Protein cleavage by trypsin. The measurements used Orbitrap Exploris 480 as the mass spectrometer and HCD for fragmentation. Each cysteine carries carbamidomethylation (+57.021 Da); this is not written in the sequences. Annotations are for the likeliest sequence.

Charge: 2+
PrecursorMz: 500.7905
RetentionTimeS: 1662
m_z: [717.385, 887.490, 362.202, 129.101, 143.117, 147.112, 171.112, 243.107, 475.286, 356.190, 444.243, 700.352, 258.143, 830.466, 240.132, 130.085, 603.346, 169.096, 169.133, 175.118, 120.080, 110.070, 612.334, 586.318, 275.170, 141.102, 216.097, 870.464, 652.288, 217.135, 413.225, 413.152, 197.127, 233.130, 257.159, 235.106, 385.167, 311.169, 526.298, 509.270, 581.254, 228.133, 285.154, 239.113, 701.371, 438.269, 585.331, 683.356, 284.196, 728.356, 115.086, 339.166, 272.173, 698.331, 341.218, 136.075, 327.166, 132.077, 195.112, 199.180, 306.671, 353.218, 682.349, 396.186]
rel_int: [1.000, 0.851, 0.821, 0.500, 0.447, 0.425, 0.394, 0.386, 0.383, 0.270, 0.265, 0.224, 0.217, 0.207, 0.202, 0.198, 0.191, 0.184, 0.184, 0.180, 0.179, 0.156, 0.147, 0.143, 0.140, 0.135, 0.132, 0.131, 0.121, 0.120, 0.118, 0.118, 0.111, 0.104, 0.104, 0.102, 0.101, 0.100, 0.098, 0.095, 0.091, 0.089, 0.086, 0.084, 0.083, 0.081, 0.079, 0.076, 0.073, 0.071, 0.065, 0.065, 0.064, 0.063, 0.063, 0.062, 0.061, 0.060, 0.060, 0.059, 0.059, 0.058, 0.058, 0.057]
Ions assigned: 147.112 y1 +K, 275.170 y2 +Q, 362.202 y3 +S, 475.286 y4 +I, 603.346 y5 +Q, 717.385 y6 +N, 830.466 y7 +I, 887.490 y8 +G, 171.112 b2 +LG, 284.196 b3 +I, 526.298 b5 +NQ, 129.101 y1-H2O, 130.085 y1-NH3, 257.159 y2-H2O, 258.143 y2-NH3, 585.331 y5-H2O, 586.318 y5-NH3, 700.352 y6-NH3, 870.464 y8-NH3, 509.270 b5-NH3, 143.117 a2, 216.097 int(SQ), 228.133 int(IN), 243.107 int(NQ), 285.154 int(GIN), 356.190 int(INQ)
Rank 1: LGINQISQK
Match confidence: 99%
PTMs: none
Elemental formula: C43H77N13O14
Monoisotopic mass: 999.5713 Da
Explained intensity: 66%
Backbone bonds with an ion: 8 of 8
Stretches of unproven order: none